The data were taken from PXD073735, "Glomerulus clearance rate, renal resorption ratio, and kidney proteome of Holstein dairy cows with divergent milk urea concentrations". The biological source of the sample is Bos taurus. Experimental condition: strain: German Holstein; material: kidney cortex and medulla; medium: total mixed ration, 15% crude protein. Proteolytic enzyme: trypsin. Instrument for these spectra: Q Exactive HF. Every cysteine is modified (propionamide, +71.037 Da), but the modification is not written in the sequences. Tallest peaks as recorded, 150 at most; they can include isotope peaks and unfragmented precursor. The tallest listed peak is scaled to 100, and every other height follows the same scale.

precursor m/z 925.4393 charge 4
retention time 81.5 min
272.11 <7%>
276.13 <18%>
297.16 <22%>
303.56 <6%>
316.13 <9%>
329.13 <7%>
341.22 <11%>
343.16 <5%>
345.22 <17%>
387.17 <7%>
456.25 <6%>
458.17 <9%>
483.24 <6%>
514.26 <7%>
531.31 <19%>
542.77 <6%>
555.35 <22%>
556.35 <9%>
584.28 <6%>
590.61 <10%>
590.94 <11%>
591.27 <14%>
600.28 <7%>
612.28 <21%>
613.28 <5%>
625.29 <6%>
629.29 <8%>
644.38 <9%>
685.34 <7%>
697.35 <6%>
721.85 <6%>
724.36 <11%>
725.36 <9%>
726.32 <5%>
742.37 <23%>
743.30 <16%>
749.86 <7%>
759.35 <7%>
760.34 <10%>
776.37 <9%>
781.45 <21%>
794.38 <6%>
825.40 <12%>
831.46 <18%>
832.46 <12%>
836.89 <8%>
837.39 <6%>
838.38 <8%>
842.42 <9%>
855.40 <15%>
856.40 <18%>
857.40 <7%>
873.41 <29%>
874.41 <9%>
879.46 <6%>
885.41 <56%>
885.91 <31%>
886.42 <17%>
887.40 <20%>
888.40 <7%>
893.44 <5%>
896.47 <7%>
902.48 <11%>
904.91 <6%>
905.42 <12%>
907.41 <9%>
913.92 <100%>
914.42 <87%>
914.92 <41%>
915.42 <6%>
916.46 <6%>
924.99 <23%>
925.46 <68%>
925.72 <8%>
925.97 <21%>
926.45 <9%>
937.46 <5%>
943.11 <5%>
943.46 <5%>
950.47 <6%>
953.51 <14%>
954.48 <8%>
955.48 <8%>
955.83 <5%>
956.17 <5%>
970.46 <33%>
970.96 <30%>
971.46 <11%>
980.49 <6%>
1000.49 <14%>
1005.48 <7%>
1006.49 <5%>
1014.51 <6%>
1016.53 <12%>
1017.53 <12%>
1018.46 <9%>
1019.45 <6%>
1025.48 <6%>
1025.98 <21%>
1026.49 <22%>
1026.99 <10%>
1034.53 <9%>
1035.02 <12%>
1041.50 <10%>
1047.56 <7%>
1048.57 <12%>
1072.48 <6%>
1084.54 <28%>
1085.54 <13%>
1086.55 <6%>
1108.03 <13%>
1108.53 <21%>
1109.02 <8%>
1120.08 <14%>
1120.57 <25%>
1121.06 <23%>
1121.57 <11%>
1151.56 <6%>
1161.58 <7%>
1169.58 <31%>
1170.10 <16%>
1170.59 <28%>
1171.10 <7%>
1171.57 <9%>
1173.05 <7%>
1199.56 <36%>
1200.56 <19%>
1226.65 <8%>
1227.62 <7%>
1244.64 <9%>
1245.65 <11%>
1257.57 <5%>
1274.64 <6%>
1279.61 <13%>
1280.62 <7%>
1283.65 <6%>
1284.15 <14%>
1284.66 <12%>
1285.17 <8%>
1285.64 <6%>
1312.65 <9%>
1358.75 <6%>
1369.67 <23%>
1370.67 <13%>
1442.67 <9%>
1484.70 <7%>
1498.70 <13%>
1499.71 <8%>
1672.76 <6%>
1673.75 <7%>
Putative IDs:
1. IGGTNAEVMPAQWEFQIGPCEGIDMGDHLWVAR (confidence 0.99)
PTMs: only the fixed ones; Matched intensity: 57%; Source protein: Glutamine synthetase (GLUL, P15103); Location: 190-222; Organism: Bos taurus; Measured neutral mass: 3697.728 Da; Order not fixed by the main ion series: I1-A6, E7-V8, W13-E14, F15-I17, V31-R33
Fragment annotation: 272.11 int PC, 276.13 int FQ, 297.16 int PAQ, 316.13 int WE, 329.13 int GPC, 345.22 y3+, 458.17 int GPCE, 483.24 int PAQW, 514.26 b6+, 531.31 y4+, 542.77 y9++, 590.61 y15+++, 590.94 y15+++ isotope, 591.27 y10-H2O++, 600.28 y10++, 612.28 int PAQWE, 613.28 int PAQWE isotope, 625.29 b7-H2O+, 644.38 y5+, 685.34 y12++, 724.36 b8-H2O+, 742.37 b8+, 749.86 y13++, 759.35 int PAQWEF, 781.45 y6+, 836.89 y14++, 837.39 y14++ isotope, 855.40 b9-H2O+, 856.40 b9-NH3+, 857.40 b9-NH3+ isotope, 873.41 b9+, 874.41 b9+ isotope, 879.46 y7-NH3+, 885.41 y15++, 885.91 y15++ isotope, 886.42 y15++ 2nd isotope, 896.47 y7+, 904.91 y16-H2O++, 913.92 y16++, 914.42 y16++ isotope, 914.92 y16++ 2nd isotope, 915.42 y16++ 3rd isotope, 953.51 y8+, 970.46 b10+, 971.46 b10+ isotope, 1025.48 y18-H2O++, 1025.98 y18-NH3++, 1026.49 y18-NH3++ isotope, 1026.99 y18-NH3++ 2nd isotope, 1041.50 b11+, 1084.54 y9+, 1085.54 y9+ isotope, 1086.55 y9+ 2nd isotope, 1108.03 y19++, 1108.53 y19++ isotope, 1151.56 b12-H2O+, 1169.58 b12+, 1170.59 b12+ isotope, 1199.56 y10+, 1200.56 y10+ isotope, 1312.65 y11+, 1369.67 y12+, 1370.67 y12+ isotope, 1484.70 b14+, 1498.70 y13+, 1499.71 y13+ isotope, 1672.76 y14+, 1673.75 y14+ isotope